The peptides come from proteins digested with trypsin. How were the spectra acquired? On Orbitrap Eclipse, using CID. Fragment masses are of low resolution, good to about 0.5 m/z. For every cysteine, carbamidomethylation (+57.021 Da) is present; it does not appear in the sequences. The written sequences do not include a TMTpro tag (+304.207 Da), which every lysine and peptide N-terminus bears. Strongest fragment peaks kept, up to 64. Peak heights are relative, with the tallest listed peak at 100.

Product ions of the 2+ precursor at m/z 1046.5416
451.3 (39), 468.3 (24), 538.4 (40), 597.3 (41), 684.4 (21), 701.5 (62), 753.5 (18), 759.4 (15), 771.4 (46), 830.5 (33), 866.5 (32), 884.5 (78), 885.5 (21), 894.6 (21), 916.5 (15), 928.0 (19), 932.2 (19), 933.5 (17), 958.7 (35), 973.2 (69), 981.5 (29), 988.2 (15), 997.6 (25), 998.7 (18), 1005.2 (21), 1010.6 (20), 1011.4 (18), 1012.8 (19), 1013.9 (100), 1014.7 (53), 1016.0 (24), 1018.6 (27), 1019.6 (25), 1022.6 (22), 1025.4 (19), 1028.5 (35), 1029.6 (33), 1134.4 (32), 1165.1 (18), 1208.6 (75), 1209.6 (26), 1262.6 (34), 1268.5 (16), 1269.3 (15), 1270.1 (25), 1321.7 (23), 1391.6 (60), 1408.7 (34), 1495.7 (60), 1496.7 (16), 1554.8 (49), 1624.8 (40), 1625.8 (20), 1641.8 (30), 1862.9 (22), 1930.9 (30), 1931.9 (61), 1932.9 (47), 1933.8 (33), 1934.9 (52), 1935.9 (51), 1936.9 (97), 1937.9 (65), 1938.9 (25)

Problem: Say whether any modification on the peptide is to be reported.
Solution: No, nothing to report.

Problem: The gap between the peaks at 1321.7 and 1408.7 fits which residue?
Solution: The two peaks differ by 87.0; this matches serine (S), residue mass 87.0.

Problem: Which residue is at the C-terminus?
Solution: It is lysine (K).

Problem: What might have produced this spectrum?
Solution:
  YESSLYSQEYSK, probability 0.99

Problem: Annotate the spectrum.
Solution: y1 = 451.3 | b1 = 468.3 | y2 = 538.4 | b2 = 597.3 | b3 = 684.4 | y3 = 701.5 | b4-H2O = 753.5 | b4 = 771.4 | y4 = 830.5 | b5-H2O = 866.5 | b5 = 884.5 | b5 iso1 = 885.5 | y5 = 958.7 | b7 = 1134.4 | y7 = 1208.6 | y7 iso1 = 1209.6 | b8 = 1262.6 | y8 = 1321.7 | b9 = 1391.6 | y9 = 1408.7 | y10 = 1495.7 | y10 iso1 = 1496.7 | b10 = 1554.8 | y11 = 1624.8 | y11 iso1 = 1625.8 | b11 = 1641.8